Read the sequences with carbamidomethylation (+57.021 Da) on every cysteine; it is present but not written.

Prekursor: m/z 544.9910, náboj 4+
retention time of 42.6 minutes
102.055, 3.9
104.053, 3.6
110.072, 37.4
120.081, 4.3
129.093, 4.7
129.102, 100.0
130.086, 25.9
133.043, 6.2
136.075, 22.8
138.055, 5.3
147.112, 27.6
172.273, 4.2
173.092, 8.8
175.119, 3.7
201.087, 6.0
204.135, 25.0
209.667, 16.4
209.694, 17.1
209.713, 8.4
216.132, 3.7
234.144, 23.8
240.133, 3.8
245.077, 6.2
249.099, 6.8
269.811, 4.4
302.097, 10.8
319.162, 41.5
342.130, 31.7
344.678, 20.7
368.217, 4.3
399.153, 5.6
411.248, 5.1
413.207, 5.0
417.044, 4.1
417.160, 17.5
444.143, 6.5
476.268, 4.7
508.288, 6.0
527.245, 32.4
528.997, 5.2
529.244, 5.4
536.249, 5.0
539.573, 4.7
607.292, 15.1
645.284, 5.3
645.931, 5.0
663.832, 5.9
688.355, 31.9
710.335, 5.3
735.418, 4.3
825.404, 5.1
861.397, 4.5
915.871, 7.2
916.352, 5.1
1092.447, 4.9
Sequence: LKEHM[Oxidation]QYCMDHPDEISK
Estimated probability: 75%
Next best: LKEHMQYCM[Oxidation]DHPDEISK (25%)
Positional isomers that this scan does not fully resolve.
Observed mass: 2175.935 Da
Assigned peaks for the leading candidate: 102.06 [imm. E] | 104.05 [imm. M] | 110.07 [imm. H] | 129.10 [y1-H2O] | 130.09 [y1-NH3] | 133.04 [imm. C(cam)] | 136.08 [imm. Y] | 147.11 [y1] | 216.13 [y2-H2O] | 234.14 [y2] | 245.08 [int(DE)] | 319.16 [b5-H2O++] | 342.13 [int(PDE)] | 344.68 [y6++] | 413.21 [y7++] | 476.27 [y4] | 508.29 [b4] | 527.25 [y9-H2O++] | 536.25 [y9++] | 645.93 [y15+++] | 688.36 [y6] | 825.40 [y7] | 915.87 [b14++]

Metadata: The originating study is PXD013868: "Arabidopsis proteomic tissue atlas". The material is from Arabidopsis thaliana. Experimental condition: strain: Columbia-0; genotype: wild type. Protease: trypsin. These are HCD spectra acquired on Q Exactive HF.